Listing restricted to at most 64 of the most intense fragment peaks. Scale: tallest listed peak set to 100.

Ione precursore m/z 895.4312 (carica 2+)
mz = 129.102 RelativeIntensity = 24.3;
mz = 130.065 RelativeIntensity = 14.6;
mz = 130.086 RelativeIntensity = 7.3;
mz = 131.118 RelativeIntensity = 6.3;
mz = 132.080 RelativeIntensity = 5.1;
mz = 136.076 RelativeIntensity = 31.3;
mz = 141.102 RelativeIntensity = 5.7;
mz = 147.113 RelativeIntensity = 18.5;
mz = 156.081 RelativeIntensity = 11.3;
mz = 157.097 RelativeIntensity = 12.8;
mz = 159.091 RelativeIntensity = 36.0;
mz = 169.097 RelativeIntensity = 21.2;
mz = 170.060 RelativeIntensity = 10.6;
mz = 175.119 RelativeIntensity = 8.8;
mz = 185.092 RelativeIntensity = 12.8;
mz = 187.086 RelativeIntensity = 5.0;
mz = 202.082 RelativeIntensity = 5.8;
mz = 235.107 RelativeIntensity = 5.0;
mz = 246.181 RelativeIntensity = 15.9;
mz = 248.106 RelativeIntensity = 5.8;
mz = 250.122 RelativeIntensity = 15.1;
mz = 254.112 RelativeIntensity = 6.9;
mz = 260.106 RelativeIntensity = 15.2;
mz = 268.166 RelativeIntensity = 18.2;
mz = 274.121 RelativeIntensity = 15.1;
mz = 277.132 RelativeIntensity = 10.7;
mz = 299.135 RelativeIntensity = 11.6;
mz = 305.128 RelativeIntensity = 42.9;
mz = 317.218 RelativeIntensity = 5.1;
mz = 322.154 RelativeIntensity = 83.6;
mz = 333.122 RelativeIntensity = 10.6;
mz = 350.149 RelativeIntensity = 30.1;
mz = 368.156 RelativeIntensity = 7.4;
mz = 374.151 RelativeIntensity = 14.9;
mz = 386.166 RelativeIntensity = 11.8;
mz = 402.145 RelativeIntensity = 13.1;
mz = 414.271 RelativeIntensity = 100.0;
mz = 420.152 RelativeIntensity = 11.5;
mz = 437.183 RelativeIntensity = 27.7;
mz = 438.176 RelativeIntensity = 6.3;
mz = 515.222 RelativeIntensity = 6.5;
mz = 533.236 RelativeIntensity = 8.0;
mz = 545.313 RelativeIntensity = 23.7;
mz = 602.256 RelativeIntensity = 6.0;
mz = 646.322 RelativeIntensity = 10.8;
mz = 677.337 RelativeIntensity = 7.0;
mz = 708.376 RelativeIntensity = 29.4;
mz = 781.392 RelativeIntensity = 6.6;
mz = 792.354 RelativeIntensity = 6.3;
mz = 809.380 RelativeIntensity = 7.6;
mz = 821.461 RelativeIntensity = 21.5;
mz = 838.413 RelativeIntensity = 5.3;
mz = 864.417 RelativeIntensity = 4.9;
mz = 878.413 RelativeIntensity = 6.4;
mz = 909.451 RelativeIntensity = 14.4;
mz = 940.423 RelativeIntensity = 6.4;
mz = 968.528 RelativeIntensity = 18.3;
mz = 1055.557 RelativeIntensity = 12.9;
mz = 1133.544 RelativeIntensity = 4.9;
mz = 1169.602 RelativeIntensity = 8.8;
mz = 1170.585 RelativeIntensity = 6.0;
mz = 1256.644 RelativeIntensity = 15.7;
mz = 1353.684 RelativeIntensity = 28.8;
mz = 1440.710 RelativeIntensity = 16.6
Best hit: WYSPSNSFIYMPAVK - 0.99
Modifications: none
Calculated monoisotopic mass: 1788.8545 Da
Explained intensity: 68%
Peaks accounted for: 147.113 = y1, 246.181 = y2, 317.218 = y3, 414.271 = y4, 545.313 = y5, 708.376 = y6, 821.461 = y7, 968.528 = y8, 1055.557 = y9, 1169.602 = y10, 1256.644 = y11, 1353.684 = y12, 1440.710 = y13, 350.149 = b2, 437.183 = b3, 129.102 = y1-H2O, 130.086 = y1-NH3, 322.154 = a2, 141.102 = int. PA-CO, 157.097 = int. SP-CO, 169.097 = int. PA, 185.092 = int. SP, 202.082 = int. SN, 235.107 = int. SF, 268.166 = int. PAV, 299.135 = int. PSN, 386.166 = int. SPSN, 533.236 = int. PSNSF, 646.322 = int. PSNSFI, 136.076 = imm(Y), 159.091 = imm(W)

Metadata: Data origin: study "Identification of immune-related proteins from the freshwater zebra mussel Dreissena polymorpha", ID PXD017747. The sample is from Dreissena polymorpha. Proteolysis: trypsin. Measurements were performed with Q Exactive HF as the instrument.